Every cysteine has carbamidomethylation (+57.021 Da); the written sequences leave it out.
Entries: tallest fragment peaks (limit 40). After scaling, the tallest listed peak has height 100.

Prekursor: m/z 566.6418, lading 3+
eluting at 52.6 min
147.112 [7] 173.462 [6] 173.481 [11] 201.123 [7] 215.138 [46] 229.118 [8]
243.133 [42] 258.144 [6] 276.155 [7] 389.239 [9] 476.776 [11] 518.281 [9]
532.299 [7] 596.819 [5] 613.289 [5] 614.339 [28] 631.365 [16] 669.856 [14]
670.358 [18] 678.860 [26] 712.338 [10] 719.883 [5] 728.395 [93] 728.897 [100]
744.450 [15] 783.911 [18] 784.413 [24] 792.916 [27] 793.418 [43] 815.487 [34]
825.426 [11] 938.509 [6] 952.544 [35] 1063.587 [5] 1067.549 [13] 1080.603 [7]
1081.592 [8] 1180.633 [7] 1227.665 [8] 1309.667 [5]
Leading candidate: LEVEFQHAILELEK [99%]
Modifications: none
Calculated monoisotopic mass: 1696.9036 Da
Matched intensity: 90%
Bond coverage: 13 of 13
Protein's organism: Schizosaccharomyces japonicus
Measured neutral mass: 1696.904 Da
Order not shown by the fragments: none
Labelled peaks:
147.112 [7] [y1] 173.462 [6] [?] 173.481 [11] [?] 201.123 [7] [EV-CO internal] 215.138 [46] [a2] 229.118 [8] [EV internal]
243.133 [42] [b2] 258.144 [6] [y2-H2O] 276.155 [7] [y2] 389.239 [9] [y3] 476.776 [11] [y8++] 518.281 [9] [y4]
532.299 [7] [?] 596.819 [5] [?] 613.289 [5] [?] 614.339 [28] [y10++] 631.365 [16] [y5] 669.856 [14] [y11-H2O++]
670.358 [18] [y11-H2O++ 13C] 678.860 [26] [y11++] 712.338 [10] [?] 719.883 [5] [y12-NH3++] 728.395 [93] [y12++] 728.897 [100] [y12++ 13C]
744.450 [15] [y6] 783.911 [18] [y13-H2O++] 784.413 [24] [y13-H2O++ 13C] 792.916 [27] [y13++] 793.418 [43] [y13++ 13C] 815.487 [34] [y7]
825.426 [11] [?] 938.509 [6] [?] 952.544 [35] [y8] 1063.587 [5] [?] 1067.549 [13] [b9] 1080.603 [7] [y9]
1081.592 [8] [?] 1180.633 [7] [b10] 1227.665 [8] [y10] 1309.667 [5] [b11]

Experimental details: In terms of species, the sample is from Schizosaccharomyces japonicus. The study asks which proteins stably or transiently associate with the nuclear poly(A)-binding protein Pab2 in fission yeast Schizosaccharomyces japonicus, as part of work on Pab2's role in centromeric heterochromatin. Biotinylated proteins from a strain expressing Pab2-TurboID were compared with those from the untagged parental strain. Sample conditions: material: vegetative cells; genotype: Pab2-TurboID fusion; treatment: bait: Pab2-TurboID proximity labeling; extract: streptavidin enrichment of biotinylated proteins. The digesting enzyme was trypsin. Acquisition: HCD on Orbitrap Fusion.